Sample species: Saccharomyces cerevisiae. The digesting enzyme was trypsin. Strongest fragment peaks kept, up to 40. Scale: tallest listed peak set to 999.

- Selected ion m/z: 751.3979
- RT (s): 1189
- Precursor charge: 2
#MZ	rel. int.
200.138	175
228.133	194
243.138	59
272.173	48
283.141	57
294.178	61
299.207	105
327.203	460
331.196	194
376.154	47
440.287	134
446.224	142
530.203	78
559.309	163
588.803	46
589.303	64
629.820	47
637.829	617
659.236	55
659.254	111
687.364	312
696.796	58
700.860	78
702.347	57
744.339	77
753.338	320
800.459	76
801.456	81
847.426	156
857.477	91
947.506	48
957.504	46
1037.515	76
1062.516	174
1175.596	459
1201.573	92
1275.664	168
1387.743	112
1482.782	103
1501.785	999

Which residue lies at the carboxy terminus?
Lysine [K].

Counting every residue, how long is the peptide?
Residue count: 13.

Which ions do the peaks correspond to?
200.138: a2 | 228.133: b2 | 299.207: a3 | 327.203: b3 | 331.196: y3 | 376.154: internal-LDM[Oxidation] | 440.287: b4 | 446.224: y4 | 559.309: y5 | 637.829: y11^2 | 687.364: y6 | 702.347: b6 | 800.459: y7 | 1062.516: y9 | 1175.596: y10 | 1387.743: y12 | 1501.785: prec

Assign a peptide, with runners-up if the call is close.
NLVLDM[Oxidation]IQLDPSK (prob. 99%)

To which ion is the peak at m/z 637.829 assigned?
That's y11^2 at m/z 637.829, in other words the last 11 residues (VLDMIQLDPSK), charge 2+.

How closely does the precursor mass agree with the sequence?
Since the calculated m/z is 751.4002, the error works out to -3.0 ppm.

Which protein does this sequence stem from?
Serine/threonine-protein kinase VPS15 (VPS15, P22219), residues 272 to 284.